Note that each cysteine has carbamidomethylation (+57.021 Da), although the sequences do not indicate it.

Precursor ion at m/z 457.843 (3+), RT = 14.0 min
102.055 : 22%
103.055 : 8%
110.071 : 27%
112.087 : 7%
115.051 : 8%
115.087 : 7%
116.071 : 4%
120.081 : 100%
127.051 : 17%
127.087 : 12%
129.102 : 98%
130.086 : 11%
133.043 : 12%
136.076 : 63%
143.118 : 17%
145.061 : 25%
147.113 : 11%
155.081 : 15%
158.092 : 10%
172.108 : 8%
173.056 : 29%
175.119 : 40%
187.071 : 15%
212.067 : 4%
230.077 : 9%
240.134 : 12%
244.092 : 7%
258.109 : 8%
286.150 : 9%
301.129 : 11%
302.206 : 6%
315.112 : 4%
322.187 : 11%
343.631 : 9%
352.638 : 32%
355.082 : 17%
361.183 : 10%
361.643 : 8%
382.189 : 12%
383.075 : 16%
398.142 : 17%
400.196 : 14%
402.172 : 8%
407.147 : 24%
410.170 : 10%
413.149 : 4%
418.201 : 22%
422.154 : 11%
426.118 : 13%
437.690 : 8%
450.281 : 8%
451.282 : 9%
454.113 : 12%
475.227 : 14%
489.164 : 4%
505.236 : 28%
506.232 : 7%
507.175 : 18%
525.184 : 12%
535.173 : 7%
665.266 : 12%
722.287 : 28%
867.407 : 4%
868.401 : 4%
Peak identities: 175.119 (y1 +R) | 361.183 (y3 +GE) | 418.201 (y4 +G) | 505.236 (y5 +S) | 665.266 (y6 +C) | 722.287 (y7 +G) | 361.643 (y7 2+) | 410.170 (y8 2+ +P) | 173.056 (b2 +DG) | 230.077 (b3 +G) | 383.075 (b4 +E[+23.9581]) | 454.113 (b5 +A) | 158.092 (y1-NH3) | 286.150 (y2-H2O) | 400.196 (y4-H2O) | 352.638 (y7-H2O 2+) | 212.067 (b3-H2O) | 535.173 (b6-H2O) | 145.061 (a2) | 355.082 (a4) | 426.118 (a5) | 244.092 (int(GGE)) | 315.112 (int(PGC)) | 102.055 (immonium E) | 112.087 (immonium R-NH3) | 133.043 (immonium C(cam))
Ranked matches:
* DGGEAVPGCSGGER, carrying an aluminium ion in place of three protons (+23.958 Da) at an undetermined site | probable
Precursor neutral mass: 1370.507 Da

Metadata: In terms of species, the sample is from Phaeodactylum tricornutum. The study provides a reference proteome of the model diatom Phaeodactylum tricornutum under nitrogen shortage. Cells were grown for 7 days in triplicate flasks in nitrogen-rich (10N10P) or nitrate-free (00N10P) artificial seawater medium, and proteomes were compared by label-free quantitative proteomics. 20 µg protein stacked in NuPAGE gel, in-gel trypsin digestion, tip-based strong cation exchange into 4 fractions, C18 desalting; nanoLC (Reprosil C18, 140 min gradient) on Q Exactive HF, data-dependent MS/MS. Sample details: strain: Pt1 CCMP2561; material: cells; time: 7 days. enzyme=trypsin. The instrument was Q Exactive HF, and the fragmentation method was HCD.